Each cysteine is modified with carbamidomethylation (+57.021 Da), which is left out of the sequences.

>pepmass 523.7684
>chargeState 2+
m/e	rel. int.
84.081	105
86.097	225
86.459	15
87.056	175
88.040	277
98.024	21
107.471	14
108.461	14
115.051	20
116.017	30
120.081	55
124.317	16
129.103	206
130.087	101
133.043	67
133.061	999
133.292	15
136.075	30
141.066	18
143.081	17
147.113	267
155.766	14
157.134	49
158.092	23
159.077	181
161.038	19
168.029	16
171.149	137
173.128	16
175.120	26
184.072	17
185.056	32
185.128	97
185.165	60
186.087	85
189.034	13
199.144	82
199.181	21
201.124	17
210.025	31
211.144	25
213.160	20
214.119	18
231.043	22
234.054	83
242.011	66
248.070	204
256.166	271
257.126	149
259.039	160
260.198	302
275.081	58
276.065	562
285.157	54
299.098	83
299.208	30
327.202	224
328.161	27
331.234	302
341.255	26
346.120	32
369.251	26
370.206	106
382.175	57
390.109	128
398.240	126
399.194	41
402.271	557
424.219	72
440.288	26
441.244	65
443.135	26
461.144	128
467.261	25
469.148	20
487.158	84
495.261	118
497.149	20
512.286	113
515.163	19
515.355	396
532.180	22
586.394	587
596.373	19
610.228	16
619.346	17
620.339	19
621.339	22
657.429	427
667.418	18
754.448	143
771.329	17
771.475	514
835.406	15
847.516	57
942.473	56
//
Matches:
1) DCNAAIAALK: 0.99
Modifications: only the fixed ones
Elemental formula: C43H75N13O15S
Calculated monoisotopic mass: 1045.5226 Da
Precursor mass error: -0.4 ppm
Intensity explained: 66%
Cleavages seen: 8 of 9
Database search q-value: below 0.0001
Protein's organism: Verticillium dahliae
Neutral mass: 1045.522 Da
Peak annotations:
586.39	y6
276.07	b2
402.27	y4
771.48	y8
657.43	y7
515.36	y5
260.20	y2
331.23	y3
88.04	a1
256.17	int(AAI)
147.11	y1
86.10	imm L/I
327.20	int(AAIA)
129.10	y1-H2O
248.07	a2
87.06	imm N
257.13	int(NAA)
754.45	y8-NH3
390.11	b3
461.14	b4
370.21	int(NAAI)
84.08	imm K-NH3
130.09	y1-NH3
185.13	int(AI)
186.09	int(NA)
133.04	imm C(cam)
275.08	int(CN)
157.13	int(AI-CO)
346.12	int(CNA)
443.14	b4-H2O
369.25	int(IAAL)
158.09	int(NA-CO)
532.18	b5
515.16	b5-NH3
143.08	int(AA)

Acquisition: Taxon: Verticillium dahliae JR2. Experimental condition: strain: JR2; material: mycelium; medium: potato dextrose medium; time: 72 h growth; extract: GFP-Trap affinity pull-down. Protein cleavage by trypsin. Which instrument? Q Exactive HF. The peak lists were processed by MaxQuant, which moves fragments of known charge to their 1+ m/z.